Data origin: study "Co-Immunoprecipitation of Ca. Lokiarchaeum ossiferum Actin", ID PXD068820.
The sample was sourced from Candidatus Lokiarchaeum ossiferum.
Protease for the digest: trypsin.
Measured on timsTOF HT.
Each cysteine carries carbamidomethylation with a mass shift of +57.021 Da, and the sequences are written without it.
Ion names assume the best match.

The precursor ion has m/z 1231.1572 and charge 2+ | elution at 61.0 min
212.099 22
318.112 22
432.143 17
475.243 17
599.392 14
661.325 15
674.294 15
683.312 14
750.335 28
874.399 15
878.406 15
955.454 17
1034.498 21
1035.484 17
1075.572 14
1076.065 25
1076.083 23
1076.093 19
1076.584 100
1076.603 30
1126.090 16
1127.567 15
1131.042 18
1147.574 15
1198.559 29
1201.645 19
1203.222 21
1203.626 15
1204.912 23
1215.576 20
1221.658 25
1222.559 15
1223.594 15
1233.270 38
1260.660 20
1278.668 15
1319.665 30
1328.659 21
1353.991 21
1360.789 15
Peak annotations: b6 at 750.34, b7 at 878.41, b9 at 1034.50, y20^2 at 1076.08, b10 at 1147.57, y11 at 1201.65, b11 at 1260.66
Best hit: FYPNVEQGVLISDDNVGIQLIK
Posterior probability: 90%
Formula: C112H177N27O35 | Monoisotopic mass: 2460.2900 Da | Precursor mass error: +4.0 ppm | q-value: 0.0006 | Protein match: Transcription regulator TrmB N-terminal domain-containing protein (NEF87_003778, A0ABY6HVX3) | Observed mass: 2460.300 Da | Residues the ladder does not order: F1-Y2, P3-E6, G8-V9, S12-K22